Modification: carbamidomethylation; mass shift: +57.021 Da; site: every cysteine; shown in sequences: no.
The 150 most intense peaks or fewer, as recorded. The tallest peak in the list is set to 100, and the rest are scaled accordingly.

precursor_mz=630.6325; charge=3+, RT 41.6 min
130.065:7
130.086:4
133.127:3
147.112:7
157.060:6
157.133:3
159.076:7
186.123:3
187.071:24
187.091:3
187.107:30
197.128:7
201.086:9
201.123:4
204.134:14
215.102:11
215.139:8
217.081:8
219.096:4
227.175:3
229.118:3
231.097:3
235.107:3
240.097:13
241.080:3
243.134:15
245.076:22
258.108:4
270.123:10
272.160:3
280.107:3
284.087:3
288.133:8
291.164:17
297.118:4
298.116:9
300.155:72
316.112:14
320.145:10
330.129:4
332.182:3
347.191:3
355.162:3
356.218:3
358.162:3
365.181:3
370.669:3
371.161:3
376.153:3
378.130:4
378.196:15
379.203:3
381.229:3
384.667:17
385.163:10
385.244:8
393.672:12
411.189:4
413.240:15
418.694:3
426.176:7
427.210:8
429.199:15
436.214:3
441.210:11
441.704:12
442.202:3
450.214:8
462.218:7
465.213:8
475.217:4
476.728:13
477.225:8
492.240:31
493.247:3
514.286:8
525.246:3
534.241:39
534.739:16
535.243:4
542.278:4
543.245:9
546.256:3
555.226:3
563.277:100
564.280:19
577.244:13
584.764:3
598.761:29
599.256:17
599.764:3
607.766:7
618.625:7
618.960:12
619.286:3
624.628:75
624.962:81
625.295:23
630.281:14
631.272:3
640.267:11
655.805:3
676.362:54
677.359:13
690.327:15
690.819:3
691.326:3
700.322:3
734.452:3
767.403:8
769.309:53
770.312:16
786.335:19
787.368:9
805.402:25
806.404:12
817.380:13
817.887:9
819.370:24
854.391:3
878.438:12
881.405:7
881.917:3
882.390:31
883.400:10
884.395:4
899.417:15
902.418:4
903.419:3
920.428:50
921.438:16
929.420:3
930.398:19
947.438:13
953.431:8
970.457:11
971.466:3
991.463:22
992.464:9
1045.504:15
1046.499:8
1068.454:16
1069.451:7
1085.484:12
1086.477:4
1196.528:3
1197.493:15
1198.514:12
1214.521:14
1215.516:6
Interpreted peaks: 147.112 (y1 +K) | 204.134 (y2 +G) | 291.164 (y3 +S) | 378.196 (y4 +S) | 492.240 (y5 +N) | 563.277 (y6 +A) | 676.362 (y7 +I) | 805.402 (y8 +E) | 920.428 (y9 +D) | 991.463 (y10 +A) | 817.380 (y15²⁺) | 881.405 (y16²⁺ +Q) | 786.335 (b6) | 393.672 (b6²⁺) | 899.417 (b7 +L) | 450.214 (b7²⁺) | 970.457 (b8 +A) | 1085.484 (b9 +D) | 543.245 (b9²⁺) | 1214.521 (b10 +E) | 607.766 (b10²⁺) | 130.086 (y1-NH3) | 186.123 (y2-H2O) | 187.107 (y2-NH3) | 475.217 (y5-NH3) | 546.256 (y6-NH3) | 902.418 (y9-H2O) | 240.097 (b2-NH3) | 525.246 (b4-NH3) | 640.267 (b5-NH3) | 320.145 (b5-H2O²⁺) | 769.309 (b6-NH3) | 384.667 (b6-H2O²⁺) | 882.390 (b7-NH3) | 441.210 (b7-H2O²⁺) | 441.704 (b7-NH3²⁺) | 953.431 (b8-NH3) | 476.728 (b8-H2O²⁺) | 1068.454 (b9-NH3) | 534.241 (b9-H2O²⁺) | 1197.493 (b10-NH3) | 598.761 (b10-H2O²⁺) | 690.819 (b12-H2O²⁺) | 624.628 (parent-H2O³⁺) | 159.076 (int AD-CO) | 187.071 (int AD) | 215.139 (int EL-CO) | 217.081 (int DE-CO) | 243.134 (int EL) | 245.076 (int DE) | 258.108 (int QE) | 300.155 (int LAD) | 316.112 (int ADE) | 358.162 (int DEL) | 429.199 (int DELA) | 379.203 (y4 13C) | 442.202 (b7-NH3²⁺ 13C) | 477.225 (b8-H2O²⁺ 13C) | 493.247 (y5 13C) | 534.739 (b9-H2O²⁺ 13C) | 535.243 (b9-H2O²⁺ 13C2) | 564.280 (y6 13C) | 624.962 (parent-H2O³⁺ 13C) | 625.295 (parent-H2O³⁺ 13C2) | 691.326 (b12-H2O²⁺ 13C) | 770.312 (b6-NH3 13C) | 806.404 (y8 13C) | 817.887 (y15²⁺ 13C) | 883.400 (b7-NH3 13C) | 903.419 (y9-H2O 13C) | 921.438 (y9 13C) | 971.466 (b8 13C) | 992.464 (y10 13C) | 1069.451 (b9-NH3 13C) | 1215.516 (b10 13C)
Sequence: QQERDELADEIANSSGK
Match confidence: 99%
Close rivals: none
Elemental formula: C75H124N24O33 | Monoisotopic mass: 1888.8763 Da | Error: -0.3 ppm | Share of listed intensity explained: 73% | From protein: Myosin-9 (MYH9, P35579) | Measured neutral mass: 1888.876 Da | Order not shown by the fragments: E3-E6

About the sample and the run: The analysed material came from Homo sapiens. Sample conditions: strain: HCA2-hTert; material: primary fibroblasts; genotype: ATG5 knockout; treatment: heavy SILAC labeling (13C6 Arg, 13C6 Lys); time: 4 days of labeling; medium: SILAC MEM with 15% dialyzed FBS; setting: confluent quiescent culture; fraction: 1. The experiment used HCD for fragmentation.